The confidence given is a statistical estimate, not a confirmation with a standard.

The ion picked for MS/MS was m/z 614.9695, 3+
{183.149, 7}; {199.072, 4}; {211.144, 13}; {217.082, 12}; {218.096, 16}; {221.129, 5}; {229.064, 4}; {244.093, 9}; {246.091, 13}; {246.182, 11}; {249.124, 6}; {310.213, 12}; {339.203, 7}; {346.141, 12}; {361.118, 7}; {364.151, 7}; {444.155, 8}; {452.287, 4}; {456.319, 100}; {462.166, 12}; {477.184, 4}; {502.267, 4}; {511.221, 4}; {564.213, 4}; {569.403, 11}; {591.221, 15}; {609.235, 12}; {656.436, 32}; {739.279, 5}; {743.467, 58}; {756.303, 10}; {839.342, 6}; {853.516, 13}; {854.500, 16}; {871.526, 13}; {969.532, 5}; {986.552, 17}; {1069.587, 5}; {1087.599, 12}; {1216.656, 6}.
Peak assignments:
* 246.18 = y2 +VK
* 456.32 = y4 +PL
* 569.40 = y5 +I
* 656.44 = y6 +S
* 743.47 = y7 +S
* 871.53 = y8 +Q
* 986.55 = y9 +D
* 1087.60 = y10 +T
* 246.09 = b2 +NM
* 361.12 = b3 +D
* 462.17 = b4 +T
* 609.24 = b5 +F
* 756.30 = b6 +F
* 853.52 = y8-H2O
* 854.50 = y8-NH3
* 969.53 = y9-NH3
* 1069.59 = y10-H2O
* 1216.66 = y11-H2O
* 229.06 = b2-NH3
* 444.16 = b4-H2O
* 591.22 = b5-H2O
* 739.28 = b6-NH3
* 839.34 = b7-H2O
* 218.10 = a2
* 183.15 = IP-CO internal
* 199.07 = DT-H2O internal
* 211.14 = IP internal
* 217.08 = DT internal
* 221.13 = TF-CO internal
* 244.09 = DQ internal
* 249.12 = TF internal
* 310.21 = PLV internal
* 346.14 = DTF-H2O internal
* 364.15 = DTF internal
* 511.22 = DTFF internal
Matches: {"NMDTFFTDQSSIPLVK": 0.99}
Chemical formula: C82H127N19O27S; Explained intensity: 95%; Taxon: Saccharomyces cerevisiae; Residues whose order the peaks leave open: N1-M2, P13-L14, V15-K16

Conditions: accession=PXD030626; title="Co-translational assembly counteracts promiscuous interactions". The biological source of the sample is Saccharomyces cerevisiae. Recorded for this sample: material: affinity pull-down eluate. The peptides result from digestion with trypsin. Data were collected on Orbitrap Fusion Lumos. These are deconvoluted peaks, so an ion of higher charge, the precursor included, can appear at its 1+ m/z.